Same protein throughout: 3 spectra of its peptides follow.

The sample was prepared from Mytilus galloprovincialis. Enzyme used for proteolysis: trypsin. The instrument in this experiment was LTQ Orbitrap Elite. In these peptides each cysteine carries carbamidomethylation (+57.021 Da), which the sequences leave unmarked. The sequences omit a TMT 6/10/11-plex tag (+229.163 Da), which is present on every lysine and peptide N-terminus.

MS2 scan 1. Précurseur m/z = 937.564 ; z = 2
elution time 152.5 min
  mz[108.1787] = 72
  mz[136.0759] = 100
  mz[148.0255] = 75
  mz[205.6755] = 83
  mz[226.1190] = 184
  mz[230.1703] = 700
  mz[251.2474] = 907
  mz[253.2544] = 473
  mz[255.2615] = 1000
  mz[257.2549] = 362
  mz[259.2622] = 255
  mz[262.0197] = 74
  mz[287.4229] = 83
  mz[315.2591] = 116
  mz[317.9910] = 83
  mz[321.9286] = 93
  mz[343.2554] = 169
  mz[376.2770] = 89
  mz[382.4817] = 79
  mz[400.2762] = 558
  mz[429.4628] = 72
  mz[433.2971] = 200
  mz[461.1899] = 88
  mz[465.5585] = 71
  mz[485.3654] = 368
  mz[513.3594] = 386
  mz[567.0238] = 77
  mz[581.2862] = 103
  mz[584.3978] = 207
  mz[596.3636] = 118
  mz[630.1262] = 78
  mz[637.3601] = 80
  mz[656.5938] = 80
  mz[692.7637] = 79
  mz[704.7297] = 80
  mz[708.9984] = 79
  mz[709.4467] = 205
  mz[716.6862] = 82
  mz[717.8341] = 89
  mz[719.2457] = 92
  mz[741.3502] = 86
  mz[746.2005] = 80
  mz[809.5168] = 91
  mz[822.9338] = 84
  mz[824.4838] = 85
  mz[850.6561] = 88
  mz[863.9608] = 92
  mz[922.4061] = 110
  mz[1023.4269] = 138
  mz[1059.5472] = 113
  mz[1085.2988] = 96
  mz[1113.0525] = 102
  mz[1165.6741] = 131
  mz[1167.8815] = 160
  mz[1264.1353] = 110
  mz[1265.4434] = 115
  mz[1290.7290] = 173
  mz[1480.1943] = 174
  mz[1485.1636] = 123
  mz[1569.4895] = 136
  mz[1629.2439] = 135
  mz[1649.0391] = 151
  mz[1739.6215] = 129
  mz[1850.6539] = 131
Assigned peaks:
376.28 y1 +K
433.30 y2 +G
596.36 y3 +Y
709.45 y4 +L
824.48 y5 +D
1290.73 y9
343.26 b1 +L
400.28 b2 +G
513.36 b3 +I
584.40 b4 +A
809.52 b6 +PQ
1165.67 b9 +IQD
637.36 y9-NH3++
315.26 a1
485.37 a3
136.08 imm(Y)
230.17 whole tag
Leading candidate: LGIAPQIQDLYGK (99%)

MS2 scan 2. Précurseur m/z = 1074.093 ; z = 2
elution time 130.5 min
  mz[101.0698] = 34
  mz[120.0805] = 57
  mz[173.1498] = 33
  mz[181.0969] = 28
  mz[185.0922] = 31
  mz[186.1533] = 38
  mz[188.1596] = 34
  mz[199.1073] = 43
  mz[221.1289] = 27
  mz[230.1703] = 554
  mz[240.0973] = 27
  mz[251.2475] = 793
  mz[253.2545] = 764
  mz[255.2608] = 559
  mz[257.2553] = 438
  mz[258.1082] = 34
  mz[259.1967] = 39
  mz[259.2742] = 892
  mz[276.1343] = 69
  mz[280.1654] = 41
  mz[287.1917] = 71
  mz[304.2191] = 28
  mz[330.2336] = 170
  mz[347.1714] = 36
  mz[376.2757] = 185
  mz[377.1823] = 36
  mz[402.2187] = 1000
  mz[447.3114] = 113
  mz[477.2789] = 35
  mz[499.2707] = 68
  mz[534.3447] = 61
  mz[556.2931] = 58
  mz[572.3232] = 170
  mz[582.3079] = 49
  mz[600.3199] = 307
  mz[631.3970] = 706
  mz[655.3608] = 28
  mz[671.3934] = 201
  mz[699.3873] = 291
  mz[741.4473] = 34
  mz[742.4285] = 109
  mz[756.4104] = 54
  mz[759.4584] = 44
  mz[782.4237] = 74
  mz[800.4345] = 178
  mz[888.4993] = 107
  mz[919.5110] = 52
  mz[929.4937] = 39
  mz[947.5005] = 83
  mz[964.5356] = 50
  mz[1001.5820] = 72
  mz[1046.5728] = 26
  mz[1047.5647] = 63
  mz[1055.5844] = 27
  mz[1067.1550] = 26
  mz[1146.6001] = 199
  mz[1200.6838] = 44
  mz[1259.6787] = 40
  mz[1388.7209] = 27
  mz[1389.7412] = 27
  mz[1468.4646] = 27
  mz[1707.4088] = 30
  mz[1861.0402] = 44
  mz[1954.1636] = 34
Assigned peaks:
376.28 y1 +K
447.31 y2 +A
534.34 y3 +S
631.40 y4 +P
759.46 y5 +Q
888.50 y6 +E
1001.58 y7 +L
1200.68 y9 +QA
287.19 b1 +G
402.22 b2 +D
499.27 b3 +P
600.32 b4 +T
699.39 b5 +V
800.43 b6 +T
947.50 b7 +F
1146.60 b9 +QA
1259.68 b10 +L
1388.72 b11 +E
741.45 y5-H2O
742.43 y5-NH3
1055.58 y8-NH3
582.31 b4-H2O
782.42 b6-H2O
929.49 b7-H2O
259.20 a1
572.32 a4
671.39 a5
919.51 a7
181.10 int(PT-H2O)
185.09 int(PS)
199.11 int(PT)
240.10 int(EQ-H2O)
258.11 int(EQ)
276.13 int(FQ)
347.17 int(FQA)
377.18 int(TFQ)
101.07 imm(Q)
120.08 imm(F)
230.17 whole tag
Leading candidate: GDPTVTFQALEQPSAK (99%)

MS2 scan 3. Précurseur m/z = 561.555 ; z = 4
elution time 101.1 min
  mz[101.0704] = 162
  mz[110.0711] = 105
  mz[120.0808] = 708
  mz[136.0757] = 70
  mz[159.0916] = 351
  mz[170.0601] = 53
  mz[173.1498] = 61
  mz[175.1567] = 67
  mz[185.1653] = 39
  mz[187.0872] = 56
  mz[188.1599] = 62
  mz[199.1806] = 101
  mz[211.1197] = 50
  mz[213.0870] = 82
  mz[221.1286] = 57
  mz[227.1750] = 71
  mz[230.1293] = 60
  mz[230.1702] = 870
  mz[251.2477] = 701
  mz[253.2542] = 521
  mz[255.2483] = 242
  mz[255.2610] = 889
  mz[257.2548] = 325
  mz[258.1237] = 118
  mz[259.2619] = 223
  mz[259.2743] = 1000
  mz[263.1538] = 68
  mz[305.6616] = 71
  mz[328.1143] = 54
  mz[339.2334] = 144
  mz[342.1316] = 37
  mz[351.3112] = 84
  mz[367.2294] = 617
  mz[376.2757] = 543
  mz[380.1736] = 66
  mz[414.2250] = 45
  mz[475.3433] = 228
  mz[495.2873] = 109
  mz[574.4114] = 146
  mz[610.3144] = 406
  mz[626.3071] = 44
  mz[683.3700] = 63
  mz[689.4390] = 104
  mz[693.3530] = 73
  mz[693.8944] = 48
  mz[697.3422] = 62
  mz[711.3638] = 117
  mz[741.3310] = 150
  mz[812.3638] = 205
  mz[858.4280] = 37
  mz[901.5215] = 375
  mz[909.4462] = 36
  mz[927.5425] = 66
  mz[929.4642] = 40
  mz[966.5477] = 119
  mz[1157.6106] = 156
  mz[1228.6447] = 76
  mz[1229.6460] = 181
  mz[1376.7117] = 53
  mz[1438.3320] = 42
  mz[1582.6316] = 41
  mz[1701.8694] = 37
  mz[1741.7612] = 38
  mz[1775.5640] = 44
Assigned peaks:
376.28 y1 +K
475.34 y2 +V
574.41 y3 +V
689.44 y4 +D
901.52 y6 +PD
367.23 b1 +H
495.29 b2 +Q
610.31 b3 +D
305.66 b3++
711.36 b4 +T
858.43 b5 +F
929.46 b6 +A
693.35 b4-H2O
339.23 a1
683.37 a4
328.11 int(PDD)
414.23 int(WAR)
101.07 imm(Q)
110.07 imm(H)
120.08 imm(F)
159.09 imm(W)
230.17 whole tag
Leading candidate: HQDTFAWARPDDVVK (99%)

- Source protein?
  Ras GTPase-activating-like protein IQGAP1 (MGAL_10B071058, A0A8B6EJ05).